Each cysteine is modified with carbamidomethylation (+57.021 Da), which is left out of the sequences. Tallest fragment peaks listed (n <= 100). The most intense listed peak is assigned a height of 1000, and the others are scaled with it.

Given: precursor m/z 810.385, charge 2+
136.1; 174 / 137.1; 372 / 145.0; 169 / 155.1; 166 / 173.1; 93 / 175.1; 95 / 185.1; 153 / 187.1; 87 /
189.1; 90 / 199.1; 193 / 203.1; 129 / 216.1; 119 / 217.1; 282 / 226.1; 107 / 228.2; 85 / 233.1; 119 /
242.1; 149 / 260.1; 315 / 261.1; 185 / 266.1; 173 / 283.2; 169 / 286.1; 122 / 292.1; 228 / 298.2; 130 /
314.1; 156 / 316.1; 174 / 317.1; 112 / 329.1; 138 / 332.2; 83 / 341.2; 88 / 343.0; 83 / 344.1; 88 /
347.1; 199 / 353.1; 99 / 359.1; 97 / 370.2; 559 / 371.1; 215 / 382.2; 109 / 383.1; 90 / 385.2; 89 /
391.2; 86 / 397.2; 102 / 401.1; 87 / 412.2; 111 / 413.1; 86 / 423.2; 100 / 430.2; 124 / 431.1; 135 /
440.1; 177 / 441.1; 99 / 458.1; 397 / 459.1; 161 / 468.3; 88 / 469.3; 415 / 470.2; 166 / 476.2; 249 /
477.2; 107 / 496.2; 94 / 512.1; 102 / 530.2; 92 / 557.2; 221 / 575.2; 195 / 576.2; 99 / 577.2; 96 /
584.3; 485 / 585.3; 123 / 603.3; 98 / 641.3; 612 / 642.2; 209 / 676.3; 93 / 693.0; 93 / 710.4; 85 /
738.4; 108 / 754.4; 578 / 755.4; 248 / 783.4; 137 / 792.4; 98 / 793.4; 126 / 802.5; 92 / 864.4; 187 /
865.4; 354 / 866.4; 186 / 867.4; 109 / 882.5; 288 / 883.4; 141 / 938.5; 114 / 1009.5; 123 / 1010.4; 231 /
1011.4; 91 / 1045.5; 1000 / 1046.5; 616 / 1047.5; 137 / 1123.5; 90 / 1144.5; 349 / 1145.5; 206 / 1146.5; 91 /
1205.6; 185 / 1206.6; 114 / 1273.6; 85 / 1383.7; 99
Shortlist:
1. SGDSEVYQLGDVSQK(+8.01)	almost certain
PTMs: a heavy SILAC label on K15
Theoretical neutral mass: 1618.7566 Da
Matched intensity: 57%
Cleavages seen: 13 of 14
Precursor neutral mass: 1618.755 Da
Interpreted peaks: y1 (155.1) | y2 (283.2) | y3 (370.2) | y4 (469.3) | y5 (584.3) | y6 (641.3) | y7 (754.4) | y8 (882.5) | y9 (1045.5) | y10 (1144.5) | y11 (1273.6) | b2 (145.0) | b3 (260.1) | b4 (347.1) | b5 (476.2) | b6 (575.2) | y1-18 (137.1) | y3-17 (353.1) | y8-18 (864.4) | y8-17 (865.4) | b3-18 (242.1) | b4-18 (329.1) | b5-18 (458.1) | b6-18 (557.2) | y13^2+ or b7 (738.4) | imm(Y) (136.1) | b5-18 13C (459.1) | y4 13C (470.2) | b5 13C (477.2) | b6 13C (576.2) | y5 13C (585.3) | y6 13C (642.2) | y7 13C (755.4) | y8 13C (883.4) | y9 13C (1046.5) | y10 13C (1145.5)

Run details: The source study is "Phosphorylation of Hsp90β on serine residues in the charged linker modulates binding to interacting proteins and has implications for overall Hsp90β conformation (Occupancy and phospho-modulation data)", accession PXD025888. The sample originates from Homo sapiens. Recorded on Orbitrap Fusion. Fragment m/z values are accurate only to about 0.5.